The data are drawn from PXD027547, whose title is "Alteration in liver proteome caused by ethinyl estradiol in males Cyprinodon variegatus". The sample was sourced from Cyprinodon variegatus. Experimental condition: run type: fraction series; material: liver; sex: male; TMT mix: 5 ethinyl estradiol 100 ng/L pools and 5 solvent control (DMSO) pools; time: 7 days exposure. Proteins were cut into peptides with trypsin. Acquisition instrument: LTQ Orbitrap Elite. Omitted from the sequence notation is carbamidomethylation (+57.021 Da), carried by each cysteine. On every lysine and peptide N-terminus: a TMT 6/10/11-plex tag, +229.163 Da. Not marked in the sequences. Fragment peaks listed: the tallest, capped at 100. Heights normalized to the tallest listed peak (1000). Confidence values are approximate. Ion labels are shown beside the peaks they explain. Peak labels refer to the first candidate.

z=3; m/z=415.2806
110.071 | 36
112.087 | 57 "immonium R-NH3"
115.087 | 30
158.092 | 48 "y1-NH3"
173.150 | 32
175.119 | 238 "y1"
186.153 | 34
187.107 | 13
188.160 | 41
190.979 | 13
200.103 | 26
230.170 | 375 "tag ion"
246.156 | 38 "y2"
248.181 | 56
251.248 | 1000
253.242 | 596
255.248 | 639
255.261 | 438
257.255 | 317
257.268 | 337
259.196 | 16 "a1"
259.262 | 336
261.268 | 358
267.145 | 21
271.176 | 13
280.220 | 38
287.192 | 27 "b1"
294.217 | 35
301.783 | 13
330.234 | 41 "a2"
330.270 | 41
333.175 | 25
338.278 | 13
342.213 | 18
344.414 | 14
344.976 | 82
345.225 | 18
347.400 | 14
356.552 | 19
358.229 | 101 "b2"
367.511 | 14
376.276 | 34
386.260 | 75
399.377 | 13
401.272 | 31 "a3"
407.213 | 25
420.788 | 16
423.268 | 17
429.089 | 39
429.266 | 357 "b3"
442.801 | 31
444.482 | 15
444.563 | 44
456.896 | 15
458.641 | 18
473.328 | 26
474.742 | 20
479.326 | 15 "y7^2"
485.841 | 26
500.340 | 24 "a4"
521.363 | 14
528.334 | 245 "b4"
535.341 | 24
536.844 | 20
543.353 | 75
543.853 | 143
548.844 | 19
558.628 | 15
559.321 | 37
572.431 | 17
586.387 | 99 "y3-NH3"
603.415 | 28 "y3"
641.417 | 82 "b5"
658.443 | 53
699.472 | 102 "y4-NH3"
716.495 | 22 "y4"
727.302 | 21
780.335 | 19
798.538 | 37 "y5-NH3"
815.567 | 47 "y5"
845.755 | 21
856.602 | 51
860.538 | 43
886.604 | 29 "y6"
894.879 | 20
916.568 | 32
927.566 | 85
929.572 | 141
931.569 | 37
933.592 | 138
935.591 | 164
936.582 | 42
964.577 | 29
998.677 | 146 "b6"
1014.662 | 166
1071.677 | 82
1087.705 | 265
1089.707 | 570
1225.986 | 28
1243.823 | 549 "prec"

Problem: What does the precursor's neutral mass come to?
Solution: 1242.820 Da. Working: subtract the proton mass 1.00728 from the m/z, then multiply by 3.

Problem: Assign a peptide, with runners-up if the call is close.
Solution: GAAVIKAR (confidence 0.99)

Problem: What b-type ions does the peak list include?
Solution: b1, b2, b3, b4, b5 and b6.

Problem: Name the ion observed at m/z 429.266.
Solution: m/z 429.266 = b3; the first 3 residues (GAA), charge 1+.